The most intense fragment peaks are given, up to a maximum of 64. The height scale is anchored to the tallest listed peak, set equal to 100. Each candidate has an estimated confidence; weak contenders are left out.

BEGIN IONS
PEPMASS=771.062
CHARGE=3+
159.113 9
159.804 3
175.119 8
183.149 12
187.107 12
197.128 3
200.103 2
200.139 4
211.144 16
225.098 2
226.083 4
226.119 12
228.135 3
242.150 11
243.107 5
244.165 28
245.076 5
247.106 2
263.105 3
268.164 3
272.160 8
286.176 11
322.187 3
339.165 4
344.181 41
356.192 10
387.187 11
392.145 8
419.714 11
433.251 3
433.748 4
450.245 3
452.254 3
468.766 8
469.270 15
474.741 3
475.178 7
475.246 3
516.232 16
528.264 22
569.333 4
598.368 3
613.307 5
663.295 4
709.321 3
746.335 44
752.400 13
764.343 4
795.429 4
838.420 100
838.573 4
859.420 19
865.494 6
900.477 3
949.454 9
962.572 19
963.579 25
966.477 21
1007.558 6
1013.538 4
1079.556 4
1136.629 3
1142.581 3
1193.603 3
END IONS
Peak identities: 175.12: y1+ +R; 322.19: y2+ +F; 450.25: y3+ +Q; 613.31: y4+ +Y; 838.42: y6+ +PQ; 419.71: y6++; 966.48: y7+ +Q; 1079.56: y8+ +L; 1193.60: y9+ +N; 272.16: b2+ +[Carbamidomethyl]-TL; 387.19: b3+ +D; 516.23: b4+ +E; 663.30: b5+ +F; 764.34: b6+ +T; 949.45: y7-NH3+; 746.34: b6-H2O+; 859.42: b7-H2O+; 244.17: a2+; 200.14: internal NL-CO; 226.12: internal QP; 228.14: internal NL; 242.15: internal IQ; 243.11: internal QN; 245.08: internal DE; 356.19: internal IQN; 392.15: internal DEF
Peptide matches:
1. [Carbamidomethyl]-TLDEFTIIQNLQPQYQFR - leaning
Neutral mass: 2310.164 Da

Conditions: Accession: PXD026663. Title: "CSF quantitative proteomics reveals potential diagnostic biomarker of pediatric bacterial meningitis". Sample from Homo sapiens. Experimental condition: material: cerebrospinal fluid. Enzyme: trypsin. Which instrument? Q Exactive. The software merged each recognised isotope cluster into one peak at charge 1.